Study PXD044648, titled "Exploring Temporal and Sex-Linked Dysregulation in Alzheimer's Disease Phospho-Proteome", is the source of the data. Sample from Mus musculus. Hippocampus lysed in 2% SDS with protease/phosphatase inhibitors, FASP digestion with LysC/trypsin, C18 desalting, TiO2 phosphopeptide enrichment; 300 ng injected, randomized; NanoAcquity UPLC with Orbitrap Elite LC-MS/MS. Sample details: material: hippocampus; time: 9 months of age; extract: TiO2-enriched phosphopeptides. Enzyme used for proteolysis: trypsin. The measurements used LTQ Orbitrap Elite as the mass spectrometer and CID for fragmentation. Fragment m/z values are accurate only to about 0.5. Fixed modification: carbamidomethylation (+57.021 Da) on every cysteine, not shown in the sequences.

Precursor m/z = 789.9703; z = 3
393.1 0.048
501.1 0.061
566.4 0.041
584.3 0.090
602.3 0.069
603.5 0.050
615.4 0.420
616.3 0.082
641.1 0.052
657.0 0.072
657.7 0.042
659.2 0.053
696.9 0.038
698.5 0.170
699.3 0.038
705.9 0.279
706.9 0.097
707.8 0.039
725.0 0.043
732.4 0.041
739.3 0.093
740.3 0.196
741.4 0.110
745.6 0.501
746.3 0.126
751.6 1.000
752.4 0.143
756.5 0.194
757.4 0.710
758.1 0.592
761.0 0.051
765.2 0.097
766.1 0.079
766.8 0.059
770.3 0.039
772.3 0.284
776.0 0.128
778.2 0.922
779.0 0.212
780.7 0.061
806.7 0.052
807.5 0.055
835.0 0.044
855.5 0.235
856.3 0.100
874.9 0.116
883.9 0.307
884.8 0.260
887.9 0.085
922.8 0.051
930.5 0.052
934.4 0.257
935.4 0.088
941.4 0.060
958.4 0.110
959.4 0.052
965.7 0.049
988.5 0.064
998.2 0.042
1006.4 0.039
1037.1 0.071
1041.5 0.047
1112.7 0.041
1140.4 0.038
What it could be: {"EENQTGPTTT(ph)PS(ph)DTQDLDMK": "70%", "EENQTGPTTT(ph)PSDT(ph)QDLDMK": "25%"}
Localization is not certain.
From protein: Paralemmin-1 (Palm, Q9Z0P4)
Protein positions: 354-373
Taxon: Mus musculus
Precursor neutral mass: 2366.889 Da
Peak annotations, assuming the first: 393.1 y(3) | 501.1 b(4) | 566.4 y(10)-H3PO4++ | 584.3 b(5)-H2O | 602.3 b(5) | 615.4 y(10)++ | 659.2 b(6) | 705.9 y(11)++ | 732.4 y(6)-NH3 | 739.3 b(7)-NH3 | 756.5 y(12)++ or b(7) | 757.4 prec-H3PO4+++ | 835.0 y(15)-H3PO4++ | 855.5 y(14)++ | 883.9 y(15)++ | 934.4 y(16)++ | 941.4 b(9)-NH3 | 958.4 b(9) | 959.4 b(9) iso1 | 988.5 b(17)++ | 1006.4 y(18)-H3PO4++ | 1041.5 b(10)-H3PO4